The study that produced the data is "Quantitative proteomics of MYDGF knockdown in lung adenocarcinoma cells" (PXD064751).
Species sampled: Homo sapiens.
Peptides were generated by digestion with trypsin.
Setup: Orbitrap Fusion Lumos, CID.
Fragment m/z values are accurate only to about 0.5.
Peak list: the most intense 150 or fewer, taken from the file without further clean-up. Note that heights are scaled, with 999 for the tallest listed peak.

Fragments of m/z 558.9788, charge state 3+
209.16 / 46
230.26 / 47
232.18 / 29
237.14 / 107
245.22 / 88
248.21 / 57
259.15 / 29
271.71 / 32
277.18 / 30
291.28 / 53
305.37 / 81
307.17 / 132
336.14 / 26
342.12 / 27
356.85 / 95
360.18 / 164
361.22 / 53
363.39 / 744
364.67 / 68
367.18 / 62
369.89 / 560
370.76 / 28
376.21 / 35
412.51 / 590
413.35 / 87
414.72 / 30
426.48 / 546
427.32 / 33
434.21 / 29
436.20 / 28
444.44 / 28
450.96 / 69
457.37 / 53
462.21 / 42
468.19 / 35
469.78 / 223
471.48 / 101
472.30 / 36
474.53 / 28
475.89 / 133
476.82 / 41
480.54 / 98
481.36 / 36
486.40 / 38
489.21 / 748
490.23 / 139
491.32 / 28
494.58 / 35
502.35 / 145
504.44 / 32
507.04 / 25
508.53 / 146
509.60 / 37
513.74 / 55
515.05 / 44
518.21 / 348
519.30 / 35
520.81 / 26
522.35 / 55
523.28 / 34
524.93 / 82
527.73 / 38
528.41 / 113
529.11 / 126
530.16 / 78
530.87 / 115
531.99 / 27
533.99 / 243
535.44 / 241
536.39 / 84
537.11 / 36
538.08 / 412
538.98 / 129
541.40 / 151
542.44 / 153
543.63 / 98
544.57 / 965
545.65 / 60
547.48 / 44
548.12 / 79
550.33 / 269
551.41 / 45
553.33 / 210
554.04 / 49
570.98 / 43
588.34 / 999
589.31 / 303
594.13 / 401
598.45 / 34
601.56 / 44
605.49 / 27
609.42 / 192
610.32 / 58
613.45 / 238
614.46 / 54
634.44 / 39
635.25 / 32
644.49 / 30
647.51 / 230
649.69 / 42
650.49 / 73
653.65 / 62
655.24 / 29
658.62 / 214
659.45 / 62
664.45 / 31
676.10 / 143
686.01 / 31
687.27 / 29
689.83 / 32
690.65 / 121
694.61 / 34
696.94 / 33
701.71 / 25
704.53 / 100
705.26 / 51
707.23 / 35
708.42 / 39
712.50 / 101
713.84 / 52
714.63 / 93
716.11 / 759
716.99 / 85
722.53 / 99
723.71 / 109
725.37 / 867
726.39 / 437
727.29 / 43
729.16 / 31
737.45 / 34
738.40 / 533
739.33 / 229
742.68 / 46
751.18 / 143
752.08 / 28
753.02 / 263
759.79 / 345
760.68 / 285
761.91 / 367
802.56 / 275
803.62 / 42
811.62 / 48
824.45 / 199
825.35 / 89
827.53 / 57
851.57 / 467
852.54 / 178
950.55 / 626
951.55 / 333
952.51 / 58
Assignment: [TMT6plex]-HLEEIVHVEQGR (99%)
Mods: a TMT 6/10/11-plex tag on the N-terminus
Share of listed intensity explained: 54%
Cleavages seen: 10 of 11
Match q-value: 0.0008
From protein: AMP deaminase 2 (AMPD2, Q01433)
Protein positions: 387-398
Species: Homo sapiens
Residues whose order the peaks leave open: L2-E3
Peak labels:
ion	m/z
y2 +GR	232.18
y3 +Q	360.18
y4 +E	489.21
y4^2	245.22
y5 +V	588.34
y6 +H	725.37
y6^2	363.39
y7 +V	824.45
y7^2	412.51
y9^2 +EI	533.99
b1 +[TMT6plex]-H	367.18
b3 +LE	609.42
b3^2	305.37
b4 +E	738.40
b4^2	369.89
b5 +I	851.57
b5^2	426.48
b6 +V	950.55
b6^2	475.89
b7^2 +H	544.57
b8^2 +V	594.13
b9^2 +E	658.62
b10^2 +Q	722.53
b11^2 +G	751.18
b7-H2O^2	535.44
y3 isotope	361.22
y4 isotope	490.23
y5 isotope	589.31
b3 isotope	610.32
y6 isotope	726.39
b4 isotope	739.33
y7 isotope	825.35
b5 isotope	852.54
b6 isotope	951.55